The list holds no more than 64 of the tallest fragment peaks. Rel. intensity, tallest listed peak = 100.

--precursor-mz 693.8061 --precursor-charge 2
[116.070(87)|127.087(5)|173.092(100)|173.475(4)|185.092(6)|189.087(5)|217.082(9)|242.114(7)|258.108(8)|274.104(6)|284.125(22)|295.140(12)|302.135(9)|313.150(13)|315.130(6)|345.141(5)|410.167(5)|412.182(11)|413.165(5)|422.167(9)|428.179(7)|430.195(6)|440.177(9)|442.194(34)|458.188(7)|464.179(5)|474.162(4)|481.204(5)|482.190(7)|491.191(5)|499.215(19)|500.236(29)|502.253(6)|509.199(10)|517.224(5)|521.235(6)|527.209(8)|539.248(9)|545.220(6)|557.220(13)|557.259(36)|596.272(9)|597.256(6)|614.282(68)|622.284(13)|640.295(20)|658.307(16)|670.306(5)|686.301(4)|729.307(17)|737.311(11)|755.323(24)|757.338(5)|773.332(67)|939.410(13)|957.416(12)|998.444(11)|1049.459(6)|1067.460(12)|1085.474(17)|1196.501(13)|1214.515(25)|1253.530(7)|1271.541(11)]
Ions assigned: 116.070 -> y1 +P | 173.092 -> y2 +G | 302.135 -> y3 +E | 430.195 -> y4 +Q | 517.224 -> y5 +S | 614.282 -> y6 +P | 729.307 -> y7 +D | 217.082 -> b2 +SE | 274.104 -> b3 +G | 458.188 -> b5 +PS | 545.220 -> b6 +S | 658.307 -> b7 +L | 773.332 -> b8 +D | 957.416 -> b10 +PS | 1085.474 -> b11 +Q | 1214.515 -> b12 +E | 1271.541 -> b13 +G | 284.125 -> y3-H2O | 412.182 -> y4-H2O | 413.165 -> y4-NH3 | 499.215 -> y5-H2O | 596.272 -> y6-H2O | 597.256 -> y6-NH3 | 998.444 -> y10-H2O | 440.177 -> b5-H2O | 527.209 -> b6-H2O | 640.295 -> b7-H2O | 755.323 -> b8-H2O | 939.410 -> b10-H2O | 1067.460 -> b11-H2O | 1196.501 -> b12-H2O | 1253.530 -> b13-H2O | 189.087 -> a2 | 185.092 -> internal PS | 242.114 -> internal GPS | 258.108 -> internal QE | 295.140 -> internal PSQ-H2O | 313.150 -> internal PSQ | 315.130 -> internal QEG | 345.141 -> internal SQE | 428.179 -> internal DPSQ | 442.194 -> internal PSQE | 500.236 -> internal PSSLD
Top hit: SEGPSSLDPSQEGP (confident, 99%)
Source protein: Sequestosome-1 (SQSTM1, Q13501)
Protein's organism: Homo sapiens

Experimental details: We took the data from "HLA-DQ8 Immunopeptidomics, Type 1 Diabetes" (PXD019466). Species: Homo sapiens. Recorded for this sample: material: B lymphoblastoid cells (EBV-transformed), HLA-DQ8 immunopurified peptides; extract: anti-HLA-DQ immunoaffinity, acid elution. Protease treatment was omitted before the peptides were measured. Spectra were acquired on Orbitrap Fusion.